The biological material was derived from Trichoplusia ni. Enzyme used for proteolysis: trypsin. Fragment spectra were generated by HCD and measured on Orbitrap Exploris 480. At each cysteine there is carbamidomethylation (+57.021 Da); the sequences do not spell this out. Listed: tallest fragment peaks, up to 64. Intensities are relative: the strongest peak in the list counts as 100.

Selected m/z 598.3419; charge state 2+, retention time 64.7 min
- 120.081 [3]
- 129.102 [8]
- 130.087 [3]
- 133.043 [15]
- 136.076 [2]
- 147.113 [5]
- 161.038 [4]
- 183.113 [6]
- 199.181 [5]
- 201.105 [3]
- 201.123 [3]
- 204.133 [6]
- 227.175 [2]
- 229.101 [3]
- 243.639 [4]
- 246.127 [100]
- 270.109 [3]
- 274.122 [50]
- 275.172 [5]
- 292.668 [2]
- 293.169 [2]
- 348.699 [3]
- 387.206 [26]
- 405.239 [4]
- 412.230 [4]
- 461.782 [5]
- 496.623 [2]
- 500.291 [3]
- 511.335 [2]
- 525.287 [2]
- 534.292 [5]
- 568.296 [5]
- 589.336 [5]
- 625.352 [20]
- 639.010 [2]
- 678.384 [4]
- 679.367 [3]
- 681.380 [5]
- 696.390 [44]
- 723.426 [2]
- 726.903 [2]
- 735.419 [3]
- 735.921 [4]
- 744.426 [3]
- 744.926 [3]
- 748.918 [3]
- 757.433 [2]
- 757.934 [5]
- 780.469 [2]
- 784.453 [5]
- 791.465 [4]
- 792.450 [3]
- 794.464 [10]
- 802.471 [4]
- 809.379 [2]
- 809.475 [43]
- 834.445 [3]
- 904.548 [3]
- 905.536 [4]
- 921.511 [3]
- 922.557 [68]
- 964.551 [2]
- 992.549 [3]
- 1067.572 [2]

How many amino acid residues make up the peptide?
Residues: 11.

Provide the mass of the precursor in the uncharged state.
It comes to 1194.669 Da, via (m/z − 1.00728) × 2.

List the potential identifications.
CILLAGRHAGK
Match confidence: 99%
Also possible: none

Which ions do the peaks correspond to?
y1 147.113
y2 204.133
y3 275.172
y4 412.230
y6 625.352
y7 696.390
y7^2 348.699
y8 809.475
y8^2 405.239
y9 922.557
y9^2 461.782
b2 274.122
b3 387.206
b4 500.291
b7 784.453
b8 921.511
b9 992.549
b10^2 525.287
y1-H2O 129.102
y1-NH3 130.087
y7-NH3 679.367
y8-NH3 792.450
y9-NH3 905.536
a1 133.043
a2 246.127
a9 964.551
prec-H2O^2 589.336
int IL-CO 199.181
int IL 227.175

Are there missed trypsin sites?
Missed cleavages: 1; C-terminal to R7.

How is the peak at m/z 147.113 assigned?
The peak at m/z 147.113 comes from y1, that is, the last residue (K), charge 1+.

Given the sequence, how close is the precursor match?
Since the calculated m/z is 598.3400, the error works out to +3.1 ppm.

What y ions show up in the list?
y1, y2, y3, y4, y6, y7, y8 and y9.